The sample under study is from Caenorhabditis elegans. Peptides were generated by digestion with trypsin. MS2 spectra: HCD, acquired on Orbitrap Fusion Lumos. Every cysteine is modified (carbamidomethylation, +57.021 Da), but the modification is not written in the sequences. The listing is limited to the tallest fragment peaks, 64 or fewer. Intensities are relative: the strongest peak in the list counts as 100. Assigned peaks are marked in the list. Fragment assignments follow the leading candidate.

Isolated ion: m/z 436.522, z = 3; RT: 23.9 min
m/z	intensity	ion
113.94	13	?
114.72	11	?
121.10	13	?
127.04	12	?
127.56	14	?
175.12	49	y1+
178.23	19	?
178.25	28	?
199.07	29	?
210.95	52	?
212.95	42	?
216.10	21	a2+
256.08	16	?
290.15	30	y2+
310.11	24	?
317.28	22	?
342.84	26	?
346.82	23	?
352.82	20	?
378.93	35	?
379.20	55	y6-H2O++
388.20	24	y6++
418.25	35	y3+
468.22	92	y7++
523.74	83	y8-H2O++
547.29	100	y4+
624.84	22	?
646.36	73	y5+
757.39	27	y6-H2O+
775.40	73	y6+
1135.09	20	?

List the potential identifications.
#1 NEECEVEKDR	0.99

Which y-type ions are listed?
y1, y2, y3, y4, y5, y6 and y7.

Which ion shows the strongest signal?
The peak at m/z 547.29 is y4+: the last 4 residues (EKDR), charge 1+.

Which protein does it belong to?
Vitellogenin-4 (vit-4, P18947), residues 1471 to 1480.